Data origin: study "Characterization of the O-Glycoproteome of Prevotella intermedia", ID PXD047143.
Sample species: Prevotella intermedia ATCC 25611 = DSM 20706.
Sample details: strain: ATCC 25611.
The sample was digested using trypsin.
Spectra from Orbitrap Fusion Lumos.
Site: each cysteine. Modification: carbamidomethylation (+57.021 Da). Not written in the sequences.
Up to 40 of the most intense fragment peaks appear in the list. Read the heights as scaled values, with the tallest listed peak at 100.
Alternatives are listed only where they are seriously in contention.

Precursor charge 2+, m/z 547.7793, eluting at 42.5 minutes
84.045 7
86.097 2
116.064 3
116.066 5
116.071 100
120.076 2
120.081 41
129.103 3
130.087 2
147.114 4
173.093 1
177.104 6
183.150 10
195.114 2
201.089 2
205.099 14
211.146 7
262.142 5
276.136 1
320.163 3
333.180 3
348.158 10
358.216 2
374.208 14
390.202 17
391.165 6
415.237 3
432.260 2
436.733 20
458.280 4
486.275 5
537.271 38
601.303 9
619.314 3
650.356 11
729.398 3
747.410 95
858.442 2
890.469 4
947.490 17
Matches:
1. FGE[+14.0157]PIFGADK, 90%
PTMs: methylation on E3 | Elemental formula: C52H75N11O15 | Calculated monoisotopic mass: 1093.5444 Da | Matched intensity: 73% | Taxon: Prevotella intermedia | Stretches of unproven order: none
Fragment matches: {"86.097": "imm. L/I", "120.081": "imm. F", "129.103": "y1-18", "130.087": "y1-17", "147.114": "y1", "173.093": "internal-GE[+14.0157]-28", "177.104": "a2", "183.150": "internal-PI-28", "201.089": "internal-GE[+14.0157]", "205.099": "b2", "211.146": "internal-PI", "262.142": "y2", "276.136": "internal-FGA", "320.163": "a3", "333.180": "y3", "348.158": "b3", "358.216": "internal-PIF", "374.208": "y7^2+", "390.202": "y4", "391.165": "internal-FGAD", "415.237": "internal-PIFG", "436.733": "y8-18^2+", "486.275": "internal-PIFGA", "537.271": "y5", "601.303": "internal-PIFGAD", "650.356": "y6", "729.398": "y7-18", "747.410": "y7", "890.469": "y8", "947.490": "y9"}